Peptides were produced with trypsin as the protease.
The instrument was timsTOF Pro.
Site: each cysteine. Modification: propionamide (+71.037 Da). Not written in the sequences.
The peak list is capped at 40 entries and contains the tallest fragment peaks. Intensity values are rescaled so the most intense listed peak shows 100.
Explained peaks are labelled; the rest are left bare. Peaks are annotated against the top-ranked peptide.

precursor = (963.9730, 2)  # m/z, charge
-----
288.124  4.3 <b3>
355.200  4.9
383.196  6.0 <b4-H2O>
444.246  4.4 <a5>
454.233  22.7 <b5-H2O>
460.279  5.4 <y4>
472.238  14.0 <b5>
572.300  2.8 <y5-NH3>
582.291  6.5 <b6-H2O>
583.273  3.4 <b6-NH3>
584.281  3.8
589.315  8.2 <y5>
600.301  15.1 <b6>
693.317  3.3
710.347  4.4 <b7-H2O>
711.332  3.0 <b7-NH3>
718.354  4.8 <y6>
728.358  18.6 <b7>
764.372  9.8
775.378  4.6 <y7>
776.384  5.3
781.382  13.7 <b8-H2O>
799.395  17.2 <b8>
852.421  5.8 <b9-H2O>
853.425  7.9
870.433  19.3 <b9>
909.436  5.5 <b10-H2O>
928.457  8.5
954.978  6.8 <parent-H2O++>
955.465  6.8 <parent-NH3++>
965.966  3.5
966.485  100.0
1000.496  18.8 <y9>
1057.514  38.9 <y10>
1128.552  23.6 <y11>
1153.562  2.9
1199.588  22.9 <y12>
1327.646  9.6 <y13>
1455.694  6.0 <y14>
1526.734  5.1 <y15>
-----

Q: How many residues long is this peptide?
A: 19 residues.

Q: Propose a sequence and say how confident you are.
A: EGTLAQQAAGPQGEEALEK (confidence 99%)

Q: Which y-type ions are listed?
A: y4, y5, y6, y7, y9, y10, y11, y12, y13, y14 and y15.

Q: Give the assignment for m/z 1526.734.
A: The peak at m/z 1526.734 belongs to y15, i.e. the last 15 residues (AQQAAGPQGEEALEK), charge 1+.